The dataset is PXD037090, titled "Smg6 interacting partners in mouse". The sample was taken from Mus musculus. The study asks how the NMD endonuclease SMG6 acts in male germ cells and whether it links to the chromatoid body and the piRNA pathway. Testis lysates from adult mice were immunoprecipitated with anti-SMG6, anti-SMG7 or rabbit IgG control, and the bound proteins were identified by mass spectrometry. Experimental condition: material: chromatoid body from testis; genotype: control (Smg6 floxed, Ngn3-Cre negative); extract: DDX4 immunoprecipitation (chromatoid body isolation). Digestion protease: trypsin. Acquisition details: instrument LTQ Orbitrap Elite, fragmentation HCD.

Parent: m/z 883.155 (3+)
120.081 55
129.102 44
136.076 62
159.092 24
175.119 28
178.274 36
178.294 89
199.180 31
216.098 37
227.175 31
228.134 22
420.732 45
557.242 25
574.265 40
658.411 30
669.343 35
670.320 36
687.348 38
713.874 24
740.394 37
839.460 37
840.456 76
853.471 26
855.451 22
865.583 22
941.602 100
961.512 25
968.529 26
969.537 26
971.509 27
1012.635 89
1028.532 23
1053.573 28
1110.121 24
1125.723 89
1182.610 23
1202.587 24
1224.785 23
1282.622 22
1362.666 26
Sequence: NTNVLEQLSYNIMQLSKALLNLK
Estimated confidence: possible
Neutral mass: 2646.443 Da
Explained peaks: 129.102 y1-H2O, 136.076 imm(Y), 216.098 b2, 1053.573 y18++, 1110.121 y19++